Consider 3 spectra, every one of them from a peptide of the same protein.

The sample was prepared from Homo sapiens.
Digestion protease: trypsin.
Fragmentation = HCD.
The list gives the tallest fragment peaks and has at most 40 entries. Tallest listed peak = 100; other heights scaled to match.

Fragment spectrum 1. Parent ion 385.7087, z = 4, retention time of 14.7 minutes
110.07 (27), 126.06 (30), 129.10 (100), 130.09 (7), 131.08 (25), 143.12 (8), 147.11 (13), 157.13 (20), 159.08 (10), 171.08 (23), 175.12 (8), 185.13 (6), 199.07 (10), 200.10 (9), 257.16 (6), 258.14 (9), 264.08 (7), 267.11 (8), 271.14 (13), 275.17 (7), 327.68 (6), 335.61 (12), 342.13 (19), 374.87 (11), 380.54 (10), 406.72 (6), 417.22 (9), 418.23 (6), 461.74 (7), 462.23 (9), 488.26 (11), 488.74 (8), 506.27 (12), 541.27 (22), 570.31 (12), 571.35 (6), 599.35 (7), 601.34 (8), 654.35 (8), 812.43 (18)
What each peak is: [(129.10, "y1-H2O+"), (110.07, "Imm-H"), (541.27, "y4+"), (812.43, "y7+"), (147.11, "y1+"), (271.14, "y4++"), (506.27, "y9++"), (570.31, "y10++"), (380.54, "y10+++"), (199.07, "b2-H2O+"), (462.23, "y8-NH3++"), (258.14, "y2-NH3+"), (654.35, "y5+"), (130.09, "y1-NH3+"), (275.17, "y2+"), (461.74, "y8-H2O++"), (418.23, "y11+++"), (327.68, "y5++"), (406.72, "y7++"), (257.16, "y2-H2O+")]
Candidates:
#1 ESALKAQSALHEQK	0.99

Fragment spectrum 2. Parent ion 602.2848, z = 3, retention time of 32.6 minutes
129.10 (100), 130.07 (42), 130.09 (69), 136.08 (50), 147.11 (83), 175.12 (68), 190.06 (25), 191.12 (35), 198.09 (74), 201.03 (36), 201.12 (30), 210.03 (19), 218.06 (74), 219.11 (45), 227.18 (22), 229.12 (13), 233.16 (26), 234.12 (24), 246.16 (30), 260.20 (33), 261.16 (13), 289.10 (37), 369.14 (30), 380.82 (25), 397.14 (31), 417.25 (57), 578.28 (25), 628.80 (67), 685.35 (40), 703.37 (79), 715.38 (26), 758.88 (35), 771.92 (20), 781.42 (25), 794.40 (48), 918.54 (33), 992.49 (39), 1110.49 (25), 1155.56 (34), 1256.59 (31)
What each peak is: [(129.10, "y1-H2O+"), (147.11, "y1+"), (218.06, "b2+"), (130.09, "y1-NH3+"), (628.80, "y10++"), (136.08, "Imm-Y"), (794.40, "y13++"), (219.11, "AF internal"), (685.35, "y11++"), (992.49, "y8+"), (289.10, "b3+"), (191.12, "AF-CO internal"), (758.88, "y12++"), (1155.56, "y9+"), (260.20, "y2+"), (1256.59, "y10+"), (201.12, "y4-NH3++"), (233.16, "FL-CO internal"), (578.28, "y9++"), (190.06, "a2+"), (261.16, "FL internal")]
Candidates:
#1 GC[Carbamidomethyl]AFLTYC[Carbamidomethyl]ERESALK	0.99

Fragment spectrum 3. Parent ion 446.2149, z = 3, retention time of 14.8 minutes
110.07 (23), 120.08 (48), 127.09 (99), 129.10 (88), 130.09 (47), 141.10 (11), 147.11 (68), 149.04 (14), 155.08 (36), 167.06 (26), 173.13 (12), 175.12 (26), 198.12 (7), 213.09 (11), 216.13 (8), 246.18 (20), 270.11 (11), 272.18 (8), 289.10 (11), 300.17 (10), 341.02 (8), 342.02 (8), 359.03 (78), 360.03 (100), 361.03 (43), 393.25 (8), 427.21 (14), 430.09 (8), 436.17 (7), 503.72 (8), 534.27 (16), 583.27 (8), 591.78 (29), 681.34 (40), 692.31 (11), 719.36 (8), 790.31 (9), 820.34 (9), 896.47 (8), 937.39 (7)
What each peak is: [(127.09, "a2+"), (129.10, "y1-H2O+"), (147.11, "y1+"), (120.08, "Imm-F"), (130.09, "y1-NH3+"), (681.34, "y6+"), (155.08, "b2+"), (591.78, "y11++"), (246.18, "y2+"), (534.27, "y10++"), (427.21, "y12+++"), (270.11, "b3+"), (289.10, "GC[Carbamidomethyl]A internal"), (213.09, "PD internal"), (896.47, "y8+"), (583.27, "y11-NH3++"), (393.25, "y3+"), (216.13, "SK internal"), (436.17, "GC[Carbamidomethyl]AF internal"), (198.12, "SK-H2O internal")]
Candidates:
#1 GPDGNSKGC[Carbamidomethyl]AFVK	0.99

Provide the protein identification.
CUGBP Elav-like family member 4 (CELF4, Q9BZC1).

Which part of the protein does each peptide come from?
GCAFLTYCERESALK (96-110), ESALKAQSALHEQK (106-119), GPDGNSKGCAFVK (186-198).

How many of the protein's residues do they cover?
8% of the protein: 37 of 486 residues.